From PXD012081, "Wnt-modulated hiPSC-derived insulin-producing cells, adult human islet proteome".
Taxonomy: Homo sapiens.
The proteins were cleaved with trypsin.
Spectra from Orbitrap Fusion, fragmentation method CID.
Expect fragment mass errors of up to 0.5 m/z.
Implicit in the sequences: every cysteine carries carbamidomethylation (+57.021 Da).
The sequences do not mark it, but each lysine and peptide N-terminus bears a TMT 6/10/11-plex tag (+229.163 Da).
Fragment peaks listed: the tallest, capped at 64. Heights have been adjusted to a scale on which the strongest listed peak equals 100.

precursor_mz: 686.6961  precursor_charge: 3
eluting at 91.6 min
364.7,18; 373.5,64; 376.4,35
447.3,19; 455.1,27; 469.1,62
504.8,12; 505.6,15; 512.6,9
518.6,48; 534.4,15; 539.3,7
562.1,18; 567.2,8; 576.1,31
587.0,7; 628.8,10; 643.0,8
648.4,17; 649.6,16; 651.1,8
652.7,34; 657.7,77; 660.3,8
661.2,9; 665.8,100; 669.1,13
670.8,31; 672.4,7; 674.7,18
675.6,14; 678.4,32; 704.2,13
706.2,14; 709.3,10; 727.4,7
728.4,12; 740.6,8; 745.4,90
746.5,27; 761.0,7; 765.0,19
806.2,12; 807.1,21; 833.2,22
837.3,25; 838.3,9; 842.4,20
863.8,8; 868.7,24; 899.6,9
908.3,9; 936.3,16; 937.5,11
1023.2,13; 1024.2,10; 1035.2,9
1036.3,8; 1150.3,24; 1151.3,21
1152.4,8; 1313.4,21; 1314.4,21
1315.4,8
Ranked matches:
* AGFSGGMVVDYPNSAK, 0.99
Mods: only the fixed ones
Elemental formula: C86[13C]8H146N20[15N]2O27S
Calculated monoisotopic mass: 2057.0658 Da
Error: +0.3 ppm
Intensity explained: 49%
Cleavages seen: 9 of 15
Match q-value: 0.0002
From protein: 18S rRNA (guanine-N(7))-methyltransferase (BUD23, O43709)
Residues: 181-196
Taxon: Homo sapiens
Precursor neutral mass: 2057.066 Da
Peaks accounted for: 376.4 -> y(1), 447.3 -> y(2), 534.4 -> y(3), 648.4 -> y(4), 745.4 -> y(5), 373.5 -> y(5) 2+, 908.3 -> y(6), 562.1 -> y(8) 2+, 837.3 -> b(7), 936.3 -> b(8), 469.1 -> b(8) 2+, 518.6 -> b(9) 2+, 576.1 -> b(10) 2+, 1313.4 -> b(11), 657.7 -> b(11) 2+, 806.2 -> b(14) 2+, 727.4 -> y(5)-H2O, 728.4 -> y(5)-NH3, 706.2 -> b(6) or b(12) 2+, 746.5 -> y(5) iso1, 838.3 -> b(7) iso1, 1314.4 -> b(11) iso1